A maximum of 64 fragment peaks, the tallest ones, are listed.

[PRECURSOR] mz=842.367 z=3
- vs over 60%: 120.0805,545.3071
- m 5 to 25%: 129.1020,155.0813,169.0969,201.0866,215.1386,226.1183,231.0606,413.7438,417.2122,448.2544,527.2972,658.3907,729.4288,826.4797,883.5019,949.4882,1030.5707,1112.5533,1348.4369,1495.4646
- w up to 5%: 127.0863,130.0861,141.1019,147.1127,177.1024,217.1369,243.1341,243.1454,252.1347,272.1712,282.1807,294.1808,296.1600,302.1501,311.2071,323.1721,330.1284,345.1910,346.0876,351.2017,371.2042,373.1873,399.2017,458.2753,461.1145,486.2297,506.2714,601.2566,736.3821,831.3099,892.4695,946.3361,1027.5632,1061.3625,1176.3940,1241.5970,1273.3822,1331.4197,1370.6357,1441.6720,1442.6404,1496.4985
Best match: KNQDDDDDDDDGFFGPALPPGFK
Chance of being right: 99%
Modified residues: none; Calculated mass: 2524.0666 Da; Source protein: GPALPP motifs-containing protein 1 (GPALPP1, Q8IXQ4); Location: 78-100; Protein's organism: Homo sapiens; Neutral mass: 2524.079 Da
Labelled peaks: {"120.0805": "Imm-F", "127.0863": "internal-GP-CO", "129.1020": "y1-H2O", "130.0861": "y1-NH3", "141.1019": "internal-PA-CO", "147.1127": "y1", "155.0813": "internal-GP", "169.0969": "internal-PA", "177.1024": "b3-H2O²⁺", "226.1183": "b2-NH3", "231.0606": "internal-DD", "243.1454": "b2", "252.1347": "internal-PPG", "282.1807": "internal-PAL", "294.1808": "y2", "302.1501": "internal-FGP", "346.0876": "internal-DDD", "351.2017": "y3", "371.2042": "b3", "373.1873": "internal-FGPA", "399.2017": "internal-PPGF", "413.7438": "y8²⁺", "448.2544": "y4", "461.1145": "internal-DDDD", "486.2297": "b4", "545.3071": "y5", "601.2566": "b5", "658.3907": "y6", "729.4288": "y7", "826.4797": "y8", "831.3099": "b7", "883.5019": "y9", "946.3361": "b8", "1030.5707": "y10", "1061.3625": "b9", "1176.3940": "b10", "1331.4197": "b12-NH3", "1348.4369": "b12"}

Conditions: The sample analysed here came from Homo sapiens. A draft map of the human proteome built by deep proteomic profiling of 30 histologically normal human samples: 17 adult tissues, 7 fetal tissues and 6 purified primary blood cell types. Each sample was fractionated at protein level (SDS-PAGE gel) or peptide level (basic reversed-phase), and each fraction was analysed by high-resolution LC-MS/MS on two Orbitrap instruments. The sample: clinical group: histologically normal; time: adult; material: CD8+ T cells; extract: basic reversed-phase peptide fractionation; method: basic reversed-phase fractionation, LTQ Orbitrap Elite; fraction: 13. The peptides come from proteins digested with trypsin. Fragmentation technique: HCD.